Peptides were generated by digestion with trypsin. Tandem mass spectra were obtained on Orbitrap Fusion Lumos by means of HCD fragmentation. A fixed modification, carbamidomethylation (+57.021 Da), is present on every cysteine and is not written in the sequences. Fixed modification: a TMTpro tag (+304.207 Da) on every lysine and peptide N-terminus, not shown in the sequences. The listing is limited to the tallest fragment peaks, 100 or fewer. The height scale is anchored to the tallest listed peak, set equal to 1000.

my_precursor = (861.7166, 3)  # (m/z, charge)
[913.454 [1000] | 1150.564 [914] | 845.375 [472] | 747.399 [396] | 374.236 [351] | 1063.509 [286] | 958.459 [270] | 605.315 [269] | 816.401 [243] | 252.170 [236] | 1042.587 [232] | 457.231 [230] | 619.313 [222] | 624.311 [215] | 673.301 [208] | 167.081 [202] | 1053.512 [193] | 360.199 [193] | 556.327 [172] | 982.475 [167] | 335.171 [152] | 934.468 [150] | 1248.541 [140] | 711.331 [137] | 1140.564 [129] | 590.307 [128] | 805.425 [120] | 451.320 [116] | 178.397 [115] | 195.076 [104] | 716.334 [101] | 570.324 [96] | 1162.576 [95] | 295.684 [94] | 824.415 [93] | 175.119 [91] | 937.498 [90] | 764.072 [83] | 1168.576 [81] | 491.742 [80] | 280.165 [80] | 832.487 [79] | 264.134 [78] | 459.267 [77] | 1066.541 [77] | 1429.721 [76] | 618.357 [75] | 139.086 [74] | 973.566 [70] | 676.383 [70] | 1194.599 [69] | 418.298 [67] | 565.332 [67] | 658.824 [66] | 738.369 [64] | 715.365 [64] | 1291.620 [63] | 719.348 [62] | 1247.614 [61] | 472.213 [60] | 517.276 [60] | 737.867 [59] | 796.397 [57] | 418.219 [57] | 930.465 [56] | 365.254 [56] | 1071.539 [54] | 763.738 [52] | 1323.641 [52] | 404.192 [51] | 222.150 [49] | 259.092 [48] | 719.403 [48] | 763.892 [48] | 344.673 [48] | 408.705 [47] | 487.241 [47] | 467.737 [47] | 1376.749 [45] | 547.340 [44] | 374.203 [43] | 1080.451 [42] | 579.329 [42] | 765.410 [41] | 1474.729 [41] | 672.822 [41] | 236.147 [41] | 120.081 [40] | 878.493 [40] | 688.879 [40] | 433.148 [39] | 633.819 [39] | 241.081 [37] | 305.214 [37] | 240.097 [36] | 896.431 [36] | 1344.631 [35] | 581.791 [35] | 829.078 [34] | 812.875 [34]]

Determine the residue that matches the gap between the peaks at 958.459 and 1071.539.
The gap is 113.080, which matches leucine or isoleucine (L/I), residue mass 113.084.

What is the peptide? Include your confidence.
S(+79.97)PFEIIS(+79.97)PPAS(+79.97)PPEMVGQR
Posterior probability: 0.99
Runners-up: n/a

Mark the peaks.
- y1, 175.119
- y3, 360.199
- y4, 459.267
- y5, 590.307
- y6, 719.348
- y7, 816.401
- y7^2, 408.705
- y8, 913.454
- y8^2, 457.231
- y9, 1080.451
- y11, 1248.541
- y12^2, 673.301
- b1, 472.213
- b3, 716.334
- b4, 845.375
- b5, 958.459
- b6, 1071.539
- y8-NH3, 896.431
- y9-H3PO4, 982.475
- y9-H3PO4^2, 491.742
- y10-H3PO4, 1053.512
- y11-H3PO4, 1150.564
- y12-H3PO4, 1247.614
- y12-H3PO4^2, 624.311
- b3-H3PO4, 618.357
- b4-H3PO4, 747.399
- b6-H3PO4, 973.566
- b7-H3PO4, 1140.564
- a5, 930.465
- internal S(+79.97)PPA, 433.148
- immonium F, 120.081
- tag ion, 305.214

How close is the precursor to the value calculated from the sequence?
The calculated m/z equals 861.7158; accordingly, the error equals +1.0 ppm.